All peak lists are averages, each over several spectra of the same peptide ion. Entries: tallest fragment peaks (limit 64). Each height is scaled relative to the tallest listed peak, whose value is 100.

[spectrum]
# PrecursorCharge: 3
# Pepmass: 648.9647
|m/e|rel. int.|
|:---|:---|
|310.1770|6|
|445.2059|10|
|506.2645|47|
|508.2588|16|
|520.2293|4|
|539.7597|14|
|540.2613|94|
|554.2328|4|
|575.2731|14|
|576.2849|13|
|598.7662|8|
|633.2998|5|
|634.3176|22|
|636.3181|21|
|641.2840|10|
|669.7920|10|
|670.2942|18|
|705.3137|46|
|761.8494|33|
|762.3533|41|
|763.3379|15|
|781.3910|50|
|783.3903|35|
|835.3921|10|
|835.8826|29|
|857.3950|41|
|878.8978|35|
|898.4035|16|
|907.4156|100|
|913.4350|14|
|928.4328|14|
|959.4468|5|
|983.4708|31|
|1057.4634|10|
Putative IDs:
1. MGSFLAGSHEAPGTYEYK (99%)
PTMs: none
Formula: C87H125N21O28S
Calculated monoisotopic mass: 1943.8724 Da
Bond coverage: 11 of 17
Order not fixed by the main ion series: S8-H9, P12-E16, Y17-K18
Ion assignments: 310.1770 (y2), 857.3950 (y7), 928.4328 (y8), 1057.4634 (y9), 641.2840 (y11²⁺), 669.7920 (y12²⁺), 705.3137 (y13²⁺), 761.8494 (y14²⁺), 835.3921 (y15²⁺), 878.8978 (y16²⁺), 907.4156 (y17²⁺), 520.2293 (y9-H2O²⁺), 898.4035 (y17-H2O²⁺), 762.3533 (y14²⁺ isotope)

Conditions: The sample comes from Zea mays. Fragmentation used: CID.